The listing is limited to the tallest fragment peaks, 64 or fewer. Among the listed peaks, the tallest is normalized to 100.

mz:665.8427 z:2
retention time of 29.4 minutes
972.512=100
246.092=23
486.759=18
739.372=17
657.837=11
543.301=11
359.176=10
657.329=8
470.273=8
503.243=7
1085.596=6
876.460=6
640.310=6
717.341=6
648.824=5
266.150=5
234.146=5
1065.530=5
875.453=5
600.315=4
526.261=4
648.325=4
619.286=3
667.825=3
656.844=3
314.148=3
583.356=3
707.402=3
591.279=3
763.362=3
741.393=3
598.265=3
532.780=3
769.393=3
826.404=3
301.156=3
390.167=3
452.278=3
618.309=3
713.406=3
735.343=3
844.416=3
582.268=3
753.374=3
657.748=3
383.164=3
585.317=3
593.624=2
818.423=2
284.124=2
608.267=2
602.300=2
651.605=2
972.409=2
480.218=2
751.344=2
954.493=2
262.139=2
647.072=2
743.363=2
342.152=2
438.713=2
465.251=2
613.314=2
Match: MNLPYEIHVSK (prob. 99%)
PTMs: none | Calculated mass: 1329.6751 Da | Error: -3.2 ppm | Bonds covered: 8 of 10 | Protein: Homoserine kinase (thrB, A0A444VUK1) | Residues: 288-298 | Order taken from the database: H8-V9, S10-K11
Peak annotations:
mz,ion
234.146,y_2+
470.273,y_4+
583.356,y_5+
875.453,y_7+
972.512,y_8+
486.759,y_8++
1085.596,y_9+
543.301,y_9++
600.315,y_10++
246.092,b_2+
359.176,b_3+
619.286,b_5+
954.493,y_8-H2O+
342.152,b_3-NH3+
656.844,precursor-H2O++
657.329,precursor-NH3++
390.167,PYE internal
640.310,PYEIH internal
739.372,PYEIHV internal
657.837,precursor-NH3++ isotope

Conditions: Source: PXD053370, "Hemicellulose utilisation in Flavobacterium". Organism: Flavobacterium sp. F52. Conditions of this sample: strain: DSM2064 (UW101); material: whole cells; medium: minimal A medium with glucose. The enzyme used for digestion was trypsin. The measurements were made on Orbitrap Fusion.